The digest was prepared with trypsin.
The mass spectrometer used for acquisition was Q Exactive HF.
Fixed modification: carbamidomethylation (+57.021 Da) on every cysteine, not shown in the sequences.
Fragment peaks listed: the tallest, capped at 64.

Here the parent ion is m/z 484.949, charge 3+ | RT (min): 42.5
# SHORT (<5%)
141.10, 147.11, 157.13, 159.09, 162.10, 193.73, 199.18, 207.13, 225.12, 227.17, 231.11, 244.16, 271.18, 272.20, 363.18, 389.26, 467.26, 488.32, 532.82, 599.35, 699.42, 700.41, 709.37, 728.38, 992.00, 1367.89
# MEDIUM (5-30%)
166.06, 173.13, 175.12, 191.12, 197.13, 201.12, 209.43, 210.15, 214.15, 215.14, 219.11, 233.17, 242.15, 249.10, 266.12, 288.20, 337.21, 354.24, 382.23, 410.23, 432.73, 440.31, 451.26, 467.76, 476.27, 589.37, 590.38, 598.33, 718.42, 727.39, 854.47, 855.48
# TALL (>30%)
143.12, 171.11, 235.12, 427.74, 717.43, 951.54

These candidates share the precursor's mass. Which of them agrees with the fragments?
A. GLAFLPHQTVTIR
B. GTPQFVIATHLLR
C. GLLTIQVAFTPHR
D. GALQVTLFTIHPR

A.

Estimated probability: 99%
Identified fragments: y1 175.12, y2 288.20, y3 389.26, y4 488.32, y5 589.37, y6 717.43, y7 2+ 427.74, y8 951.54, y8 2+ 476.27, y9 2+ 532.82, b2 171.11, b3 242.15, b6 599.35, b8 2+ 432.73, y2-NH3 271.18, y6-H2O 699.42, y6-NH3 700.41, y8-H2O 2+ 467.26, y8-NH3 2+ 467.76, a2 143.12, int TV-CO 173.13, int AF-CO 191.12, int TI-H2O 197.13, int TV 201.12, int PH-CO 207.13, int TI 215.14, int AF 219.11, int PH 235.12, int HQ 266.12, int PHQ 363.18